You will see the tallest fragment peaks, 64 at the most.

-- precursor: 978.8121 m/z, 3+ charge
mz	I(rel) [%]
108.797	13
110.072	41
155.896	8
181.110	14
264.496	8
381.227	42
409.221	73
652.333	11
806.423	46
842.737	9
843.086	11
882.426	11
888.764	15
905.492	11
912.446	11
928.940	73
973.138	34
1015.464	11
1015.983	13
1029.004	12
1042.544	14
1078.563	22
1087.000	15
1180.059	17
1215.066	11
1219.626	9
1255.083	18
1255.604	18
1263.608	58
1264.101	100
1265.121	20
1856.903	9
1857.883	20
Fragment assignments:
y8	806.423
y9 +V	905.492
y10 +H	1042.544
y18	1856.903
y18^2+	928.940
y20^2+ +SI	1029.004
y24^2+	1215.066
y25^2+ +P	1263.608
b4	409.221
b11	1078.563
b20^2+	1015.464
y25-17^2+	1255.083
a4	381.227
parent-17^3+	973.138
immonium H	110.072
y25^2+ M+1	1264.101
First choice: SLAHPASVDSIPSSGNQEDHVSMGTIAAR
Posterior probability: 0.90
Chemical formula: C121H196N38O45S
Calculated monoisotopic mass: 2933.3937 Da
Cleavages seen: 7 of 28
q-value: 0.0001
Species: Acididesulfobacillus acetoxydans
Residues whose order the peaks leave open: S1-H4, A6-D9, S10-I11, P12-D19, S22-R29

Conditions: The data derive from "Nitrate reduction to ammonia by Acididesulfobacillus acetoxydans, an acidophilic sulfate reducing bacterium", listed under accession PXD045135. The sample material stems from Acididesulfobacillus acetoxydans. Recorded for this sample: strain: DSM 29876; material: cells; medium: anoxic basal medium with glycerol and yeast extract; time: mid-exponential phase; treatment: nitrate as electron acceptor (20 mM nitrate). For digestion, trypsin was used. Which instrument and fragmentation? Orbitrap Exploris 480 and HCD.